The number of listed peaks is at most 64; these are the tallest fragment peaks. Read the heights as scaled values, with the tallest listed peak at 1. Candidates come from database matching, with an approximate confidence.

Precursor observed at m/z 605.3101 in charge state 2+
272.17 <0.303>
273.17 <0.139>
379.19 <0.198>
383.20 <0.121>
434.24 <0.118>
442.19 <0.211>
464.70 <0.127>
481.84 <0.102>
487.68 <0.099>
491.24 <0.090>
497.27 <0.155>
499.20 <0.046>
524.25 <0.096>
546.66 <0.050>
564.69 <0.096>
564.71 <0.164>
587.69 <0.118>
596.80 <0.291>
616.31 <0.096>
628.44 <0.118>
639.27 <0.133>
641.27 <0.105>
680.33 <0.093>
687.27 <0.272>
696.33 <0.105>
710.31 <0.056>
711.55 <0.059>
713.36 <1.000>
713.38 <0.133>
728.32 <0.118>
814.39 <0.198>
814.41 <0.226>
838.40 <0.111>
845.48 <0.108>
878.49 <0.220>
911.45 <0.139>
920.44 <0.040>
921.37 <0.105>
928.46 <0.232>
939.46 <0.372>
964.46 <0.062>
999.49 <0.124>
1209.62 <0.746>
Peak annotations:
713.36  y6
272.17  y2
596.80  precursor-NH3++
928.46  y8
814.41  y7
379.19  b4-NH3
497.27  b5
999.49  y9
696.33  y6-NH3
616.31  y5
491.24  y9-H2O++
920.44  b9-H2O
Assignment: PLANTPQTDPR
Match confidence: confident, 99%
PTMs: none | Formula: C51H84N16O18 | Theoretical neutral mass: 1208.6149 Da | Bond coverage: 6 of 10 | Protein match: histidine kinase (phoR, A0A0H3C6G0) | Location: 2-12 | Organism: Caulobacter vibrioides | Order not fixed by the main ion series: P1-L2, Q7-D9, P10-R11

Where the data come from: Organism of origin: Caulobacter vibrioides NA1000. Sample conditions: strain: NA1000; medium: PYE. The proteins were cleaved with trypsin. Instrument = timsTOF Pro.